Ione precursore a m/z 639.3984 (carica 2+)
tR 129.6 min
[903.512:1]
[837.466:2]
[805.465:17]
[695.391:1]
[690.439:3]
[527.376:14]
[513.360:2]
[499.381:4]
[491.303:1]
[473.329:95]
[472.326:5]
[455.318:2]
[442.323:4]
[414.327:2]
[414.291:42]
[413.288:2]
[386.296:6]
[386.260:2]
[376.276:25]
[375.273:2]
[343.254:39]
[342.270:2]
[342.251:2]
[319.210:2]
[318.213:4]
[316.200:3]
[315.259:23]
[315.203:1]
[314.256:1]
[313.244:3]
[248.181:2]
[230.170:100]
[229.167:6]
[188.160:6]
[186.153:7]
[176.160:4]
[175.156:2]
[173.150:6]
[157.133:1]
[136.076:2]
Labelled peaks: y1 = 376.276; y2 = 473.329; b1 = 343.254; b2 = 414.291; b3 = 527.376; b4 = 690.439; b5 = 805.465; y2-18 = 455.318; a1 = 315.259; a2 = 386.296; a3 = 499.381; immonium Y = 136.076; tag ion = 230.170
Call: (tmt)-LAIYDPK(tmt)
Assignment confidence: confident
Other contenders: -
Mods: a TMT 6/10/11-plex tag on the N-terminus and a TMT 6/10/11-plex tag on K7
Formula: C55[13C]8H102N10[15N]2O15
Monoisotopic mass: 1276.7797 Da
Matched intensity: 83%
Bonds covered: 6 of 6
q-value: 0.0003
Precursor neutral mass: 1276.782 Da
Likely also present: (tmt)-LVAAGFDK(tmt), 2+, precursor 639.90. Ions: b2 = 442.323; y2 = 491.303; b3 = 513.360; y4 = 695.391; y6 = 837.466; b7 = 903.512

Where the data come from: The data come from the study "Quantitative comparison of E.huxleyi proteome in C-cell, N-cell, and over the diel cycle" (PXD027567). Taxonomy: Emiliania huxleyi. Digestion of the proteins employed trypsin. Spectra were recorded on Q Exactive HF using HCD fragmentation.